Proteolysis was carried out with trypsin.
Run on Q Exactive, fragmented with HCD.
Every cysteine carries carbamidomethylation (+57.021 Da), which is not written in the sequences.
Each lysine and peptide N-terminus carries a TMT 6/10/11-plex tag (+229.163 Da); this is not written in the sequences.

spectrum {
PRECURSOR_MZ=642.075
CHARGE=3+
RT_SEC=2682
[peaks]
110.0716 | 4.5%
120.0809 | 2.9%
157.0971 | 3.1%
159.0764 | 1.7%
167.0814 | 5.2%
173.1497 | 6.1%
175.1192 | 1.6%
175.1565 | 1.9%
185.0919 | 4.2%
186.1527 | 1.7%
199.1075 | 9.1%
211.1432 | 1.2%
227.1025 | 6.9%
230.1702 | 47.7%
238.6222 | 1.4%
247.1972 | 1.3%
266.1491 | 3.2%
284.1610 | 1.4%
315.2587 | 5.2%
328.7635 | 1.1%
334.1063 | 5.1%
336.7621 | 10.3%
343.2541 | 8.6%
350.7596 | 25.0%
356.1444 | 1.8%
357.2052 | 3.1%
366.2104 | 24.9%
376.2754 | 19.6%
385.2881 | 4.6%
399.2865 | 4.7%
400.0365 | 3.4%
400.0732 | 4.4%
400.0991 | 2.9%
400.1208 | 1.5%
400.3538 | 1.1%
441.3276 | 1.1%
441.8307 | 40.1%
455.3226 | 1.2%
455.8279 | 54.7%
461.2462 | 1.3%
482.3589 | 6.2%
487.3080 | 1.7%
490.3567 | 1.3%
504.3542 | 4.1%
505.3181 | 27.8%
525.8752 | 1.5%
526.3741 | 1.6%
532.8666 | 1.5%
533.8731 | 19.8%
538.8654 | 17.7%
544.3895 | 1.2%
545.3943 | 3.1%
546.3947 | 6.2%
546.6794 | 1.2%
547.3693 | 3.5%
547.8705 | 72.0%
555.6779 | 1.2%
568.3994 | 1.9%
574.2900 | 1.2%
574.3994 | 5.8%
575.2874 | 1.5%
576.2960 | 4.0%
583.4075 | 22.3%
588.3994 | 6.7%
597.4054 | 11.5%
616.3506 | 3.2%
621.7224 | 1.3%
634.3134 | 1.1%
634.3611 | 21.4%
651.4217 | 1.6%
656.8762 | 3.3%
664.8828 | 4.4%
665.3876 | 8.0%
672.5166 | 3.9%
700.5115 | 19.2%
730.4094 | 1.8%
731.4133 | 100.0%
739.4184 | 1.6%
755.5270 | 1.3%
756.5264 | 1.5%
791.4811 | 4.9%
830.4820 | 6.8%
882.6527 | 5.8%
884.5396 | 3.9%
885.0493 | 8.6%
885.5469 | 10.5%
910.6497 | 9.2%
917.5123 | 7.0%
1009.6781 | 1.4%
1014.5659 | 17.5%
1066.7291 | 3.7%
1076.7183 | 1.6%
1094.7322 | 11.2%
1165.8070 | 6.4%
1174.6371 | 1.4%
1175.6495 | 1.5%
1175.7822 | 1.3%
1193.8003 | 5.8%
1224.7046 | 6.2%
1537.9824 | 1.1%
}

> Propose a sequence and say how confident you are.
LKPLPSVPEEK
How sure: high, 99%

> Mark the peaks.
internal-PS-CO 157.0971; internal-PS-H2O 167.0814; internal-PS 185.0919; internal-PE-CO 199.1075; internal-PL 211.1432; internal-PE 227.1025; cleaved tag 230.1702; internal-PSV-H2O 266.1491; internal-PSV 284.1610; a1 315.2587; b1 343.2541; b2 2+ 350.7596; internal-PEE 356.1444; y4-H2O 2+ 357.2052; y4 2+ 366.2104; y1 376.2754; b3 2+ 399.2865; b4 2+ 455.8279; y2-H2O 487.3080; b5 2+ 504.3542; y2 505.3181; b6-H2O 2+ 538.8654; b6 2+ 547.8705; internal-KPL 568.3994; b7-H2O 2+ 588.3994; b7 2+ 597.4054; y3-H2O 616.3506; y3 634.3611; a2 672.5166; b2 700.5115; y4 731.4133; y10 2+ 791.4811; y5 830.4820; a4 882.6527; b4 910.6497; y6 917.5123; y7 1014.5659; b6-H2O 1076.7183; b6 1094.7322; a7 1165.8070; b7-H2O 1175.7822; b7 1193.8003; y9 1224.7046